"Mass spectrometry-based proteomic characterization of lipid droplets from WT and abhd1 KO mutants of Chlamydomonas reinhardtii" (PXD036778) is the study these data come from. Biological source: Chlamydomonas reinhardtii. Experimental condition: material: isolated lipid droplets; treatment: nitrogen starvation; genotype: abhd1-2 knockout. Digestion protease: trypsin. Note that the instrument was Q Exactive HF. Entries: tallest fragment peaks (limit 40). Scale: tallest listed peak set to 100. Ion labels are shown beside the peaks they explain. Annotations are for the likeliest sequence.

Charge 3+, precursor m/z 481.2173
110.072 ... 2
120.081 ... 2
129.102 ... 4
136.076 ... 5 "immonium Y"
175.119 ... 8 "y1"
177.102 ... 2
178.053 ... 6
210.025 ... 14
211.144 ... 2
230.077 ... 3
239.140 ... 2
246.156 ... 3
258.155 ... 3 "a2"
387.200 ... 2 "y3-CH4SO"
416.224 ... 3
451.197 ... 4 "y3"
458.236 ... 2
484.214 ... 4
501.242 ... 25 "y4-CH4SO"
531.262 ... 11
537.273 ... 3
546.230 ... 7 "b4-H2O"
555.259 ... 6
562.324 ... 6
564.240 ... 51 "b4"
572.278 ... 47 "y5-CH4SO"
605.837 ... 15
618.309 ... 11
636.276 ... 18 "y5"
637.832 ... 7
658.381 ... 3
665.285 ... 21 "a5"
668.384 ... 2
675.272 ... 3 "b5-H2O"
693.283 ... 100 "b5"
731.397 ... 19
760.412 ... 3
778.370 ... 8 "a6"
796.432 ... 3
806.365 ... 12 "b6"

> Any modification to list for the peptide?
Yes, oxidation on M10.

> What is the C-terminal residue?
It is arginine (R).

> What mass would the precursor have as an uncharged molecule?
From (m/z − 1.00728) × 3 we get 1440.630 Da.

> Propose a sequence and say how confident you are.
ERYDEIANEM(+15.99)R, probability 0.99